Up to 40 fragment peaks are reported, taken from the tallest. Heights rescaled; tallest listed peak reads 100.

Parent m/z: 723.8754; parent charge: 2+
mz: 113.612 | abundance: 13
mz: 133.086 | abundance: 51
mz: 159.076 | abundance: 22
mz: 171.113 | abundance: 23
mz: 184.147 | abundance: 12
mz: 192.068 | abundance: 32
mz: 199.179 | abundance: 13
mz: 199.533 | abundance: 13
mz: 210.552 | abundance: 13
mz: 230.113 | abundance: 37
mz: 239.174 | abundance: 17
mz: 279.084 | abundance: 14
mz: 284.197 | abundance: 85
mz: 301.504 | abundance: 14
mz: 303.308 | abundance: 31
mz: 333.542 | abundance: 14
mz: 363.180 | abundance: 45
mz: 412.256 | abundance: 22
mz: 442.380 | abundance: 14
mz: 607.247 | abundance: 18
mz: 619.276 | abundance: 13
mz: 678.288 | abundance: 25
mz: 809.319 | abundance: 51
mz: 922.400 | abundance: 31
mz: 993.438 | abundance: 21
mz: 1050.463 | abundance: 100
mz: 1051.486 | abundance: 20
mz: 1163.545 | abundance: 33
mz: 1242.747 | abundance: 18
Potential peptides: {"LGLLGALMAEDGMR": "99%"}
PTMs: none | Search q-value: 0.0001 | From protein: Sentrin-specific protease 3 (Senp3, Q9EP97) | Species: Mus musculus | Neutral mass: 1445.736 Da
Matched peaks: y3 = 363.18; y5 = 607.25; y6 = 678.29; y7 = 809.32; y8 = 922.40; y9 = 993.44; y10 = 1050.46; y11 = 1163.55; b2 = 171.11; b3 = 284.20

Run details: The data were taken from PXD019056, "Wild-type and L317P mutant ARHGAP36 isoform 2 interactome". Sample species: Mus musculus. Recorded for this sample: strain: NIH-3T3; material: fibroblast cells; treatment: retroviral transduction of ARHGAP36-LAP; time: 24 hours after transduction; medium: DMEM with 10% calf serum; extract: LAP tandem affinity purification (anti-GFP and S-protein beads), on-bead digest. Cleaved with trypsin.